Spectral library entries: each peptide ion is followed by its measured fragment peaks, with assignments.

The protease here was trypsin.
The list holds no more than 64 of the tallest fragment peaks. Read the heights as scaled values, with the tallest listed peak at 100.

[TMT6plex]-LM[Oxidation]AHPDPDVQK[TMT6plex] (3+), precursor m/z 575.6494
110.070: 68% "immonium H"
141.101: 11%
158.092: 13%
159.090: 7%
167.080: 7%
169.131: 16%
173.147: 5%
175.118: 15%
175.156: 9%
179.090: 5%
181.105: 6%
185.091: 52% "int PD-CO"
186.151: 8%
187.106: 13%
188.159: 16%
197.129: 5%
202.174: 5%
203.183: 7%
213.085: 100% "int PD"
230.169: 94% "tag ion"
273.211: 6%
303.701: 6%
315.259: 7% "a1+"
335.696: 16%
376.274: 33% "y1+"
408.243: 17% "y5++"
423.735: 22%
425.162: 5% "int PDPD"
426.292: 8% "b2-CH4SO+"
455.735: 24% "b6++"
482.330: 5%
487.305: 6% "y2-NH3+"
490.286: 6% "b2+"
497.326: 28% "b3-CH4SO+"
500.775: 6%
504.331: 50% "y2+"
514.282: 11% "y7++"
529.778: 13%
533.329: 12% "a3+"
543.304: 48%
554.314: 11% "prec-CH4SO+++"
554.985: 9%
561.325: 28% "b3+"
561.771: 9% "b8++"
603.400: 36% "y3+"
606.392: 22%
613.387: 5%
628.348: 5%
634.384: 37% "b4-CH4SO+"
670.393: 13%
698.382: 41% "b4+"
700.378: 7%
717.377: 6%
718.428: 26% "y4+"
720.400: 19%
752.408: 9%
801.415: 5%
814.475: 6%
815.479: 88% "y5+"
846.462: 11% "b6-CH4SO+"
910.460: 8% "b6+"
930.497: 17% "y6+"
940.494: 5%
1027.559: 13% "y7+"
Probability: 0.99

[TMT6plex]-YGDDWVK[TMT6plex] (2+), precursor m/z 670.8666
99.099: 1%
136.074: 7% "immonium Y"
139.123: 2%
148.075: 1%
155.123: 3%
156.122: 2%
157.132: 8%
157.145: 1%
158.131: 9%
159.091: 17% "immonium W"
159.132: 2%
173.149: 6%
175.117: 3%
175.155: 18%
186.151: 10%
187.157: 1%
188.102: 1%
188.159: 33%
207.111: 1%
216.100: 2%
229.168: 3%
230.170: 100% "tag ion"
248.179: 1%
331.215: 1%
365.239: 6% "a1+"
376.274: 17% "y1+"
393.232: 9% "b1+"
442.319: 1%
450.251: 4% "b2+"
475.341: 9% "y2+"
541.391: 2%
565.281: 28% "b3+"
583.286: 2%
592.302: 2%
608.324: 4%
640.337: 1%
640.454: 2%
661.419: 34% "y3+"
661.860: 4% "prec-H2O++"
662.360: 5% "prec-H2O++ 13C"
663.622: 1%
680.305: 52% "b4+"
711.492: 4%
758.439: 2% "y4-H2O+"
759.428: 2% "y4-NH3+"
776.446: 22% "y4+"
791.369: 1%
825.535: 6%
838.391: 3% "a5+"
866.386: 13% "b5+"
873.470: 1% "y5-H2O+"
874.456: 1% "y5-NH3+"
891.470: 3% "y5+"
937.460: 5% "a6+"
948.494: 16% "y6+"
955.433: 1%
965.455: 13% "b6+"
983.467: 5%
985.563: 1%
1111.556: 9%
1165.588: 2%
1166.580: 6%
1182.600: 15%
1183.598: 32%
Probability: 0.99

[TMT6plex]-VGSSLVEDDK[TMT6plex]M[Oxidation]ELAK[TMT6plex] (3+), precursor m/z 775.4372
157.135: 4%
158.128: 2%
173.148: 3%
175.155: 2%
176.158: 3%
179.036: 2%
188.158: 2%
202.173: 2%
203.182: 1%
230.169: 24% "tag ion"
231.170: 2%
273.212: 1%
301.240: 4% "a1+"
447.308: 2% "y2+"
560.320: 2% "b4+"
561.394: 1%
565.369: 3% "y6-CH4SO++"
597.367: 9% "y6++"
623.382: 2%
654.889: 6% "y7++"
681.399: 2%
689.434: 4% "y4+"
707.075: 4%
712.390: 2% "y8++"
713.384: 2%
723.730: 3%
725.421: 4%
726.098: 4%
730.910: 2%
734.769: 2%
744.914: 2% "b10++"
745.423: 3%
748.104: 2%
753.767: 7%
754.103: 100% "prec-CH4SO+++"
755.310: 1%
757.119: 2%
765.764: 2%
769.432: 7% "prec-H2O+++"
769.750: 1%
769.768: 12% "prec-NH3+++"
770.091: 3%
771.473: 1%
772.474: 3% "b6+"
777.863: 1%
778.439: 2%
882.952: 2% "b12++"
901.514: 2% "b7+"
907.497: 2%
926.500: 2% "y12++"
943.018: 2%
966.530: 3%
967.033: 5%
974.022: 1%
999.029: 3%
1016.537: 4% "b8+"
1016.573: 2%
1043.574: 2%
1048.065: 2%
1051.588: 3%
1052.091: 7%
1083.585: 5%
1084.088: 8%
1131.574: 4% "b9+"
Probability: 0.99

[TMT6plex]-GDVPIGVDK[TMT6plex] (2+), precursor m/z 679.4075
147.112: 2%
155.124: 4%
156.121: 2%
157.131: 7%
158.132: 2%
169.132: 3% "int VP-CO"
173.147: 9%
175.116: 2%
175.156: 8%
176.159: 9%
183.147: 16% "int PI-CO"
186.152: 5%
187.105: 4%
188.158: 14%
197.127: 2% "int VP"
211.142: 6% "int PI"
229.165: 7%
230.169: 100% "tag ion"
244.129: 2%
248.179: 3%
259.199: 2% "a1+"
268.167: 2%
287.192: 4% "b1+"
304.214: 2%
330.231: 4%
376.273: 24% "y1+"
401.213: 3%
402.215: 53% "b2+"
456.263: 2%
473.287: 10% "a3+"
482.256: 3% "int PIGVD"
491.298: 14% "y2+"
500.279: 5%
501.284: 49% "b3+"
590.365: 4% "y3+"
598.337: 9% "b4+"
602.347: 3%
628.366: 2%
647.390: 21% "y4+"
670.403: 9% "prec-H2O++"
671.394: 2%
681.400: 4%
683.427: 6% "a5+"
701.404: 3%
703.399: 2%
711.420: 14% "b5+"
760.476: 9% "y5+"
768.440: 9% "b6+"
768.461: 2%
770.442: 2%
839.515: 5% "y6-H2O+"
856.520: 3%
857.526: 62% "y6+"
867.514: 9% "b7+"
885.467: 3%
885.522: 2%
956.597: 22% "y7+"
982.533: 22% "b8+"
1000.547: 7%
1128.641: 6%
1183.667: 3%
1199.674: 8%
1200.685: 20%
1201.682: 21%
Probability: 0.99